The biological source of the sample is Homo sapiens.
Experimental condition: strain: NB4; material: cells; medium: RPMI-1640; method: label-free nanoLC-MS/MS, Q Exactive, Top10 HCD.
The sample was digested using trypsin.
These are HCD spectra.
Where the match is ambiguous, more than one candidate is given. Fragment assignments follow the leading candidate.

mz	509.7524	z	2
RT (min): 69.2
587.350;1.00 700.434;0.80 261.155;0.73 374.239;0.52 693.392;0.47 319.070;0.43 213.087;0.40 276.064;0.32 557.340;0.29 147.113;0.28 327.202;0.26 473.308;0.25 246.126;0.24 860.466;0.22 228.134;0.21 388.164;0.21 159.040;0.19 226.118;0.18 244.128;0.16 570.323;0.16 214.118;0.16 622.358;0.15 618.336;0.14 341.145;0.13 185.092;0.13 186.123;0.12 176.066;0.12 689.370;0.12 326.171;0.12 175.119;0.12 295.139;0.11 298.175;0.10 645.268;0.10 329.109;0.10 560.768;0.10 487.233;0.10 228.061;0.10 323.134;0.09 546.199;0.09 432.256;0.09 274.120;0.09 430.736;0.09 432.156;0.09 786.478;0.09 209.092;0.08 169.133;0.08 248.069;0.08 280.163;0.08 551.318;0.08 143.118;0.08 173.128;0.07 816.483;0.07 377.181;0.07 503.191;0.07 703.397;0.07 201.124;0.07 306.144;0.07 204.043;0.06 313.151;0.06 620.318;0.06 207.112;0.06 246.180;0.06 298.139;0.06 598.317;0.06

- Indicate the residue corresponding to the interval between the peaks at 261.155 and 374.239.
  The separation is 113.084, consistent with leucine or isoleucine (L/I) at residue mass 113.084.

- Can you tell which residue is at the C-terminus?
  Lysine (K)

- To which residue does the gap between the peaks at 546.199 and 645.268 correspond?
  Observed difference: 99.069. Matching residue: valine (V). Residue mass: 99.068.

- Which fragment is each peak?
  - y1, 147.11
- y2, 261.16
- y3, 374.24
- y4, 473.31
- y5, 587.35
- y6, 700.43
- y7, 860.47
- y7++, 430.74
- b1, 159.04
- b2, 319.07
- b3, 432.16
- b4, 546.20
- b5, 645.27
- y2-NH3, 244.13
- y5-NH3, 570.32
- internal-NV-CO, 186.12
- internal-NV, 214.12
- internal-LN, 228.13
- internal-C[+57.0215]L-CO, 246.13
- internal-C[+57.0215]L, 274.12
- internal-LNV, 327.20
- internal-C[+57.0215]LN, 388.16
- internal-C[+57.0215]LNV, 487.23

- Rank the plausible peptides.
  [+43.0058]-DC[+57.0215]LNVLNK
Confidence: 99%

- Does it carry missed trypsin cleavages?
  No, none.

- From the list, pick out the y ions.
  y1, y2, y3, y4, y5, y6 and y7.

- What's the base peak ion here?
  The peak at m/z 587.350 is the ion y5, which here means the last 5 residues (NVLNK), charge 1+.